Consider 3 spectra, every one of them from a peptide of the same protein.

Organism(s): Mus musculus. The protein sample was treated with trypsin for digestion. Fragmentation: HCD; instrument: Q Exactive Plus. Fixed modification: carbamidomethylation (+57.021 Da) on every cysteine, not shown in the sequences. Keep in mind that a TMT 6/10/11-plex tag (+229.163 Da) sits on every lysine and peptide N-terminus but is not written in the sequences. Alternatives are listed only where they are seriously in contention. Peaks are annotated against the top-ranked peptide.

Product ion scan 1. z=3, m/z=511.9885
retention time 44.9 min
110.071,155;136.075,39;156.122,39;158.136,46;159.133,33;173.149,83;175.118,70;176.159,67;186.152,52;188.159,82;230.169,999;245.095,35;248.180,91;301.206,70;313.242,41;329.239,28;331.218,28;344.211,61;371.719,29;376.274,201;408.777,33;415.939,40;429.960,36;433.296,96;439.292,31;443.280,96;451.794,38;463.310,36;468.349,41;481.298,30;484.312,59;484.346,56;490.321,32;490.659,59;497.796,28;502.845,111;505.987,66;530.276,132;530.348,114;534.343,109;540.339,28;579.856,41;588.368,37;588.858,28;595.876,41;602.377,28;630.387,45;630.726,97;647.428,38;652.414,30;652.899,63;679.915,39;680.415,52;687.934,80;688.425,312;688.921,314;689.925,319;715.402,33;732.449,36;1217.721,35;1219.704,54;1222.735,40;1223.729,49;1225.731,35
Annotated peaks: 376.274 = y1 +K, 433.296 = y2 +G, 534.343 = y3 +T, 647.428 = y4 +L, 502.845 = y5 2+ +K, 595.876 = y7 2+ +AD, 344.211 = b1 +N, 530.276 = b3 +AD, 505.987 = parent-H2O 3+, 230.169 = cleaved tag
Candidate: NADKLTGK (firm)

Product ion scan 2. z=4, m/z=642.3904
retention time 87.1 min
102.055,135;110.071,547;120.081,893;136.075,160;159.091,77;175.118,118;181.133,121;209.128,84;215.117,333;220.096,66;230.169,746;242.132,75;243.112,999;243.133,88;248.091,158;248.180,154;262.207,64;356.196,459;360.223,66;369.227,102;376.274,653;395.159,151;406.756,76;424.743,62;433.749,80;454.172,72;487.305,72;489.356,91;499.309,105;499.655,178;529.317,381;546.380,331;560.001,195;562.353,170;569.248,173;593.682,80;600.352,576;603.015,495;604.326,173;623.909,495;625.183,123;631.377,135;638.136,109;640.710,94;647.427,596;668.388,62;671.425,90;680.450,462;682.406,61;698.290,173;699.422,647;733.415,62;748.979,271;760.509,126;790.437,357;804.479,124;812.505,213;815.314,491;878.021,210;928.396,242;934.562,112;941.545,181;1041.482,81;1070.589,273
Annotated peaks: 376.274 = y1 +K, 489.356 = y2 +L, 546.380 = y3 +G, 647.427 = y4 +T, 760.509 = y5 +I, 623.909 = y7 2+ +KE, 680.450 = y8 2+ +L, 748.979 = y9 2+ +H, 499.655 = y9 3+, 878.021 = y11 2+ +EE, 934.562 = y12 2+ +L, 529.317 = b3 +ALD, 600.352 = b4 +A, 699.422 = b5 +V, 812.505 = b6 +L, 941.545 = b7 +E, 1070.589 = b8 +E, 604.326 = b9 2+ +H, 560.001 = b11 3+ +LK, 603.015 = b12 3+ +E, 640.710 = b13 3+ +I, 671.425 = a5, 638.136 = parent-NH3 4+, 243.133 = LE internal, 487.305 = KE internal, 102.055 = immonium E, 110.071 = immonium H, 230.169 = cleaved tag
Candidate: ALDAVLEEHLKEITGLK (firm)

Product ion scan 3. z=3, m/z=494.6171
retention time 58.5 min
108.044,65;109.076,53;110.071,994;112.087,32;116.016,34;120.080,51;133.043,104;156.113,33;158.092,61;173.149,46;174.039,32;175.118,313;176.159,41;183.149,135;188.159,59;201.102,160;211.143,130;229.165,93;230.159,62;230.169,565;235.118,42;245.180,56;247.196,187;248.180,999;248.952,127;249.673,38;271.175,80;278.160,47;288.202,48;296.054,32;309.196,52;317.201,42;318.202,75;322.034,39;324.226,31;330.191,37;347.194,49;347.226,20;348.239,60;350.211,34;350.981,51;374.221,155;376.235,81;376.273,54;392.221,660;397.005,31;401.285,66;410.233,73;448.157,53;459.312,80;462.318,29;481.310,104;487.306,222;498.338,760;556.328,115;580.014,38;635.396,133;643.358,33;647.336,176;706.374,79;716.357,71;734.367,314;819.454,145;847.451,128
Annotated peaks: 175.118 = y1 +R, 288.202 = y2 +L, 401.285 = y3 +L, 498.338 = y4 +P, 249.673 = y4 2+, 635.396 = y5 +H, 318.202 = y5 2+, 317.201 = b1 +S, 374.221 = b2 +G, 487.306 = b3 +I, 647.336 = b4 +C, 734.367 = b5 +S, 847.451 = b6 +L, 158.092 = y1-NH3, 271.175 = y2-NH3, 481.310 = y4-NH3, 716.357 = b5-H2O, 459.312 = a3, 706.374 = a5, 819.454 = a6, 183.149 = PL-CO internal, 211.143 = PL internal, 235.118 = HP internal, 324.226 = PLL internal, 110.071 = immonium H, 112.087 = immonium R-NH3, 133.043 = immonium C(cam), 230.169 = cleaved tag
Candidate: SGICSLHPLLR (firm)

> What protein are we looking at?
HEAT repeat-containing protein 1 (Heatr1, G3X9B1).